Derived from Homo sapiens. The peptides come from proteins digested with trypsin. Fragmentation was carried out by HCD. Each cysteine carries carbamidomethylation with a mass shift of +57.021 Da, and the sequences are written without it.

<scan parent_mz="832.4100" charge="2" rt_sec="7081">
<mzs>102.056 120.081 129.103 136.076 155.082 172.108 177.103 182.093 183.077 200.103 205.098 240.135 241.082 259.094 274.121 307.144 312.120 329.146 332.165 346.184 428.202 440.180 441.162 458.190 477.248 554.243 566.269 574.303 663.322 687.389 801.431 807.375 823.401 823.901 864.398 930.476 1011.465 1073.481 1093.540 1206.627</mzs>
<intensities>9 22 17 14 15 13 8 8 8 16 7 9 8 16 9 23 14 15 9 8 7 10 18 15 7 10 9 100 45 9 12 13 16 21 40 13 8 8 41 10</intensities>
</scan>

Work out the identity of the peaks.
102.06 = imm. E; 129.10 = y1-H2O; 136.08 = imm. Y; 155.08 = int. PG; 172.11 = a2; 182.09 = b2-H2O; 183.08 = b2-NH3; 200.10 = b2; 241.08 = int. EE-H2O; 259.09 = int. EE; 274.12 = int. LC; 307.14 = y2; 312.12 = b3-NH3; 329.15 = b3; 440.18 = b4-H2O; 441.16 = b4-NH3; 458.19 = b4; 477.25 = y4; 554.24 = b5-NH3; 574.30 = y5; 687.39 = y6; 801.43 = y7; 823.40 = p-H2O(2+); 823.90 = p-NH3(2+); 930.48 = y8; 1073.48 = b9-NH3; 1093.54 = y9; 1206.63 = y10

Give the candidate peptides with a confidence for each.
1. QAEEIYENIPGLCK - very likely, 90%

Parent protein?
Ran-binding protein 6 (RANBP6, O60518), residues 36 to 49.

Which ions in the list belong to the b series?
b2, b3 and b4.